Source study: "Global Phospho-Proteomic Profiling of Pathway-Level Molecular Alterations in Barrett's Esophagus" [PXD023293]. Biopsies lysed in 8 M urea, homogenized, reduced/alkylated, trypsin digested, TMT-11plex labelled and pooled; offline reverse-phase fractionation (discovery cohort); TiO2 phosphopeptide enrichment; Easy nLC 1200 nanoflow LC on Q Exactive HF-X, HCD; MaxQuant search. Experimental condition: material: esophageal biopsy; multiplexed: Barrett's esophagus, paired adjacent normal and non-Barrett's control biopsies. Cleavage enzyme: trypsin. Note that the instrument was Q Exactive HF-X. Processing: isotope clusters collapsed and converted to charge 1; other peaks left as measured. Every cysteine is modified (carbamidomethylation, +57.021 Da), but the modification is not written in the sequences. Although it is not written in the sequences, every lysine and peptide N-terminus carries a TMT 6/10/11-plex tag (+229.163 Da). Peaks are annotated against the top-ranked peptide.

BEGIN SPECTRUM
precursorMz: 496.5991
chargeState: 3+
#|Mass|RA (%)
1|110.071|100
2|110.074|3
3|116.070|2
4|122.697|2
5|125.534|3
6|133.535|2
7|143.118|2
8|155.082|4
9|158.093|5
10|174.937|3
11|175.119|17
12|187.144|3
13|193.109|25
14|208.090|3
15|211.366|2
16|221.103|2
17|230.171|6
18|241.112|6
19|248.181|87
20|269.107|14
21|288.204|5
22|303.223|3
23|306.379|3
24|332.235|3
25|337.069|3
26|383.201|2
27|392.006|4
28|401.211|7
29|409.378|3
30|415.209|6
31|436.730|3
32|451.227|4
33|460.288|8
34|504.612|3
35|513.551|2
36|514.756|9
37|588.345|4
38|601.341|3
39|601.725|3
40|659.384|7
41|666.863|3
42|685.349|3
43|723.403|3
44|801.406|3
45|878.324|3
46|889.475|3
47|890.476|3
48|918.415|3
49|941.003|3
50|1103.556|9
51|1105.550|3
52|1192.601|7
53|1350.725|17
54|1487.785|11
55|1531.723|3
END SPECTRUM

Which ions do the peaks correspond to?
y1 = 175.119 | y2 = 288.204 | y4 = 460.288 | y5 = 588.345 | y6 = 659.384 | y8 = 889.475 | b5^2 = 415.209 | b7^2 = 514.756 | y1-NH3 = 158.093 | y8-NH3^2 = 436.730 | y10-H2O = 1103.556 | prec = 1487.785 | H immonium = 110.071 | whole tag = 230.171 | y8 iso1 = 890.476

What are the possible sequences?
HMTTEAQATIR
Est. probability: 0.99

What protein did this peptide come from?
BPI fold-containing family B member 1 (BPIFB1, Q8TDL5), residues 132 to 142.